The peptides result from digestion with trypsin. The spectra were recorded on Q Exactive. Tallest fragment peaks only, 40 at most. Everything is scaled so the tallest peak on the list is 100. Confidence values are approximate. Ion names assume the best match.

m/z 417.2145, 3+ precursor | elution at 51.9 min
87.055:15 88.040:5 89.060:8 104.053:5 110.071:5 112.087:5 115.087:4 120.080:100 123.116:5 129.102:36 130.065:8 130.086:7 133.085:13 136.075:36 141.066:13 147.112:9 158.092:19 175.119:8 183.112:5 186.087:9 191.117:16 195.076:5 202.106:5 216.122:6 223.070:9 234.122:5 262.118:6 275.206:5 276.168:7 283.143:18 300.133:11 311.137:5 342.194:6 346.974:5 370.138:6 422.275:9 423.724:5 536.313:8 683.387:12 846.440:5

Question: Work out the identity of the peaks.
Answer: 87.055 a1, 120.080 imm(F), 129.102 y1-H2O, 130.086 y1-NH3, 136.075 imm(Y), 147.112 y1, 158.092 a2, 186.087 b2, 234.122 internal-FN-CO, 262.118 internal-FN, 275.206 y2, 276.168 internal-FK, 283.143 internal-FY-CO, 311.137 internal-FY, 342.194 y5++, 422.275 y3, 423.724 y6++, 536.313 y4, 683.387 y5, 846.440 y6

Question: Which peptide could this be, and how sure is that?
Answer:
1) NAAFYFNFKK (almost certain, 99%)

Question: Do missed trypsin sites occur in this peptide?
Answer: 1, after K9.

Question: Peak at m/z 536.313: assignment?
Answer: You are looking at y4 at m/z 536.313, which corresponds to the last 4 residues (NFKK), charge 1+.

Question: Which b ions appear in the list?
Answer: b2.